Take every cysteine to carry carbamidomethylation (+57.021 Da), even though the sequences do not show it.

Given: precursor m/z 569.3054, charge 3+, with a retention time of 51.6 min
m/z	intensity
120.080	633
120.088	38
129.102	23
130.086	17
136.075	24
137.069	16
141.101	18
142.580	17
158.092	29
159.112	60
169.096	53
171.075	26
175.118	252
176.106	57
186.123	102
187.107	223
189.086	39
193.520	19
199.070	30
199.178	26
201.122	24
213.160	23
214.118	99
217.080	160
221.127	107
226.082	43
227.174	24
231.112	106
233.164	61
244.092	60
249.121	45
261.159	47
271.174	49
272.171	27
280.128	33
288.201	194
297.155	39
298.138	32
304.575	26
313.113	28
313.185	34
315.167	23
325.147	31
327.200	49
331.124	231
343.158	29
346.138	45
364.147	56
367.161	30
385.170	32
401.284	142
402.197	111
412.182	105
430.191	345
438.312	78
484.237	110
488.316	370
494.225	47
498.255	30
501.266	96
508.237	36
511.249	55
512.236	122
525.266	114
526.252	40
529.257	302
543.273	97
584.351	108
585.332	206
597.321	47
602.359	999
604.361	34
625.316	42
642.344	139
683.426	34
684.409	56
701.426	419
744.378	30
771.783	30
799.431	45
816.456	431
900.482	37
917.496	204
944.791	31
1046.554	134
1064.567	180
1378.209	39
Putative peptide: VSENVIFTDVNSILR (prob. 99%)
PTMs: none
Matched intensity: 86%
Bonds covered: 12 of 14
Taxon: Homo sapiens
Precursor neutral mass: 1704.894 Da
Ion assignments: 120.080 (imm. F); 158.092 (y1-NH3); 159.112 (a2); 169.096 (b2-H2O); 175.118 (y1); 186.123 (int NV-CO); 187.107 (b2); 189.086 (int SE-CO); 199.070 (int SE-H2O); 199.178 (int IL-CO); 201.122 (int SI); 213.160 (int VI); 214.118 (int NV); 217.080 (int SE); 221.127 (int FT-CO); 226.082 (int EN-H2O); 227.174 (int IL); 231.112 (int FT-H2O); 233.164 (int IF-CO); 244.092 (int EN); 249.121 (int FT); 261.159 (int IF); 271.174 (y2-NH3); 288.201 (y2); 297.155 (int NSI-H2O); 298.138 (b3-H2O); 313.113 (int SEN-H2O); 315.167 (int NSI); 325.147 (int ENV-H2O); 327.200 (int NVI); 331.124 (int SEN); 343.158 (int ENV); 346.138 (int FTD-H2O); 364.147 (int FTD); 401.284 (y3); 402.197 (a4); 412.182 (b4-H2O); 430.191 (b4); 488.316 (y4); 501.266 (a5); 511.249 (b5-H2O); 512.236 (b5-NH3); 529.257 (b5); 584.351 (y5-H2O); 585.332 (y5-NH3); 602.359 (y5); 625.316 (b6-NH3); 642.344 (b6); 701.426 (y6); 799.431 (y7-NH3); 816.456 (y7); 900.482 (y8-NH3); 917.496 (y8); 1046.554 (y9-H2O); 1064.567 (y9)

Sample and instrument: This one is from Homo sapiens. Fragment ions were generated by HCD.